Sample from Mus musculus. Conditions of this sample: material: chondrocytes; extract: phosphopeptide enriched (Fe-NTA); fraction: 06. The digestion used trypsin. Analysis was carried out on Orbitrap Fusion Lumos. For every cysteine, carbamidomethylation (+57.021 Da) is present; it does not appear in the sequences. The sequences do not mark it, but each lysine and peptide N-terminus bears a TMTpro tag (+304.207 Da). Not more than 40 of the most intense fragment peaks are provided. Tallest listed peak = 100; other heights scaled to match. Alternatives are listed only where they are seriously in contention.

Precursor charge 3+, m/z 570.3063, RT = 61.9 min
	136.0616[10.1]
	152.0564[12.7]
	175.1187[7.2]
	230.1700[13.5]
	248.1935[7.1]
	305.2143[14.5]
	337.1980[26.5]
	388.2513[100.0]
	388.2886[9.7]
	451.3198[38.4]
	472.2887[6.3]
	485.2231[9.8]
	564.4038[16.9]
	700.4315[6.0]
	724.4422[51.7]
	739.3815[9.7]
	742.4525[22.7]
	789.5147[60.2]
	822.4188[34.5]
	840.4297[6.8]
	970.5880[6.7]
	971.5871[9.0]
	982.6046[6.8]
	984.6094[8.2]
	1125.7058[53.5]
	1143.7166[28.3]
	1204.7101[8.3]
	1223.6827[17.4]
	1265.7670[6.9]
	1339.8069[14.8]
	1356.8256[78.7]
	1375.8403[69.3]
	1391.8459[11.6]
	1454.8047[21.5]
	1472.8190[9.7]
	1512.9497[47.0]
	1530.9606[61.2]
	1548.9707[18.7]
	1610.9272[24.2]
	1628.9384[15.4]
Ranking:
1) T[Phospho]PRT[Phospho]PQLK	firm, 99%
Elemental formula: C57[13C]14H125N15[15N]4O24P2; Precursor mass error: -0.0 ppm; Bonds covered: 5 of 7; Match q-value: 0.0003; Protein match: La-related protein 1 (Larp1, Q6ZQ58); Organism: Mus musculus; Measured neutral mass: 1707.897 Da
Assignments:
451.3198: y1
564.4038: y2
789.5147: y4
1223.6827: y7
739.3815: b3
1125.7058: y7-98
822.4188: b4-98
305.2143: cleaved tag